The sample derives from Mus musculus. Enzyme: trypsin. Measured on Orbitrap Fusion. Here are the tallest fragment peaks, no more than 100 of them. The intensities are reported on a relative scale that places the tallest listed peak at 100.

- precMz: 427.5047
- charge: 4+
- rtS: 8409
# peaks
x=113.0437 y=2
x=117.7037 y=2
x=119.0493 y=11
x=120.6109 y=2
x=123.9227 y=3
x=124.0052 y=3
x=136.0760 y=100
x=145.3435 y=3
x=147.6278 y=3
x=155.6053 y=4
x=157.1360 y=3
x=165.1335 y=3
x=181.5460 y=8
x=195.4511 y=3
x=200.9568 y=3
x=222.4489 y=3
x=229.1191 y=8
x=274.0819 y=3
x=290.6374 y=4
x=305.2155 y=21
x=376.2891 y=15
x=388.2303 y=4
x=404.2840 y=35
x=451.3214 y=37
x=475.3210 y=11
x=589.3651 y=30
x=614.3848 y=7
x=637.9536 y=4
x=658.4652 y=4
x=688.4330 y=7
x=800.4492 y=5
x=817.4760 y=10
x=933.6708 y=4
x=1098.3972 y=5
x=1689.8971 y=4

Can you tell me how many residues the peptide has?
It contains 9 residues.

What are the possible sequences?
(tmtpro)-VANVELYYK(tmtpro) (99%)

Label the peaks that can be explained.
{"y_1": 451.3214, "y_2": 614.3848, "b_1": 404.2840, "b_2": 475.3210, "b_3": 589.3651, "b_4": 688.4330, "b_5": 817.4760, "b_5-NH3": 800.4492, "a_1": 376.2891, "int(VE)": 229.1191, "Imm-Y": 136.0760, "tag ion": 305.2155}